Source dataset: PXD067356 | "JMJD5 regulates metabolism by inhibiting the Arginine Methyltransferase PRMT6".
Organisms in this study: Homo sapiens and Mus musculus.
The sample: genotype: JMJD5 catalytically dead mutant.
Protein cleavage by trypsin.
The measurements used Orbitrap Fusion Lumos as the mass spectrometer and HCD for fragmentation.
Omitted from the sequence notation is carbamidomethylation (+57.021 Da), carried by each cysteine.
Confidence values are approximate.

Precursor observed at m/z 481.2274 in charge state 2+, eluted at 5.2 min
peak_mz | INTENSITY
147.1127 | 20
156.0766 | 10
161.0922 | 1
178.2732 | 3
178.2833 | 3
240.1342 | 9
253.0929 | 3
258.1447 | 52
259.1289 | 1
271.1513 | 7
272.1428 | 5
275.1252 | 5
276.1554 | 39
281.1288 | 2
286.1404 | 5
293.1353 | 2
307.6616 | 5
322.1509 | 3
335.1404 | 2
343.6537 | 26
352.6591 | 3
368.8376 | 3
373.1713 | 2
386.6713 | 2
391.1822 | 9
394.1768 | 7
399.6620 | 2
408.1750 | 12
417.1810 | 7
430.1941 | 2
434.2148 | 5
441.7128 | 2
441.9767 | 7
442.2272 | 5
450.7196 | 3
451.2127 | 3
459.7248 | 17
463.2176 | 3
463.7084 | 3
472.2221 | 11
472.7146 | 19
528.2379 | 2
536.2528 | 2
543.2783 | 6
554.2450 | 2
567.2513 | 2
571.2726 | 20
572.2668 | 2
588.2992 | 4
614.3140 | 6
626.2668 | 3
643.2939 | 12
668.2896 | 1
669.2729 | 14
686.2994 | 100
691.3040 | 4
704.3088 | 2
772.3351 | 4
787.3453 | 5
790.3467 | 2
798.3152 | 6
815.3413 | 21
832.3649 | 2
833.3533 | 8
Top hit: [Carbamyl]-ARYHDEK 0.90
Calculated mass: 960.4413 Da; Mass error: -1.1 ppm; Backbone bonds with an ion: 5 of 6; Residues whose order the peaks leave open: A1-R2
Fragment annotation:
147.1127,y1 +K
276.1554,y2 +E
391.1822,y3 +D
528.2379,y4 +H
691.3040,y5 +Y
271.1513,b2 +[Carbamyl]-AR
434.2148,b3 +Y
571.2726,b4 +H
286.1404,b4(2+)
686.2994,b5 +D
343.6537,b5(2+)
815.3413,b6 +E
408.1750,b6(2+)
258.1447,y2-H2O
259.1289,y2-NH3
373.1713,y3-H2O
554.2450,b4-NH3
668.2896,b5-H2O
669.2729,b5-NH3
335.1404,b5-NH3(2+)
798.3152,b6-NH3
399.6620,b6-NH3(2+)
543.2783,a4
787.3453,a6
472.2221,parent-H2O(2+)
472.7146,parent-NH3(2+)
253.0929,int(HD)